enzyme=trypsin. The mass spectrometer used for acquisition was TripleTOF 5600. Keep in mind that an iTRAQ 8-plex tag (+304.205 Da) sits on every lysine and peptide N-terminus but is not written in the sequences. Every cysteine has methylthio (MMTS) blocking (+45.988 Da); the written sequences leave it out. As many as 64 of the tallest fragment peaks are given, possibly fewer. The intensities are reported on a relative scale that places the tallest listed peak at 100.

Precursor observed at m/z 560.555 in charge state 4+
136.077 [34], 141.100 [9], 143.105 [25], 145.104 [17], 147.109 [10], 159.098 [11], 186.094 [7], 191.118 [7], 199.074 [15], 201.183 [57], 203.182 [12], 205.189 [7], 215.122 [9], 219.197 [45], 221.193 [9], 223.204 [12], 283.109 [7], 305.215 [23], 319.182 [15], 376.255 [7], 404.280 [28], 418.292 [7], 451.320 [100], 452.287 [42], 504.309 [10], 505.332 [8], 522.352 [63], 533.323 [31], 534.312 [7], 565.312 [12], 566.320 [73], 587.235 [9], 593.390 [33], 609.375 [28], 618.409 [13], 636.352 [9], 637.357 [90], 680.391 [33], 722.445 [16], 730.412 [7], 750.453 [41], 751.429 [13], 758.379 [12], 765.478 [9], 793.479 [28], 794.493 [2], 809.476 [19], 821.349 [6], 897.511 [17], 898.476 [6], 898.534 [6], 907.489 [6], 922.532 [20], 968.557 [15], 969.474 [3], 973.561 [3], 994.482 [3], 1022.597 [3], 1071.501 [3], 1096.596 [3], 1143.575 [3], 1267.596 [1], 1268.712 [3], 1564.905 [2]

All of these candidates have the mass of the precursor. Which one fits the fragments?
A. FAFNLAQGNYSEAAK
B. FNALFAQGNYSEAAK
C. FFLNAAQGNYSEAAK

Best fit: B
b and y ion matches: 10 for A, 13 for B and 10 for C.

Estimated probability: 99%
Fragment annotation: 136.077: Imm-Y, 451.320: y1, 452.287: b1, 505.332: y2-NH3, 522.352: y2, 566.320: b2, 593.390: y3, 609.375: a3, 637.357: b3, 722.445: y4, 750.453: b4, 809.476: y5, 897.511: b5, 968.557: b6, 1096.596: b7, 1143.575: y8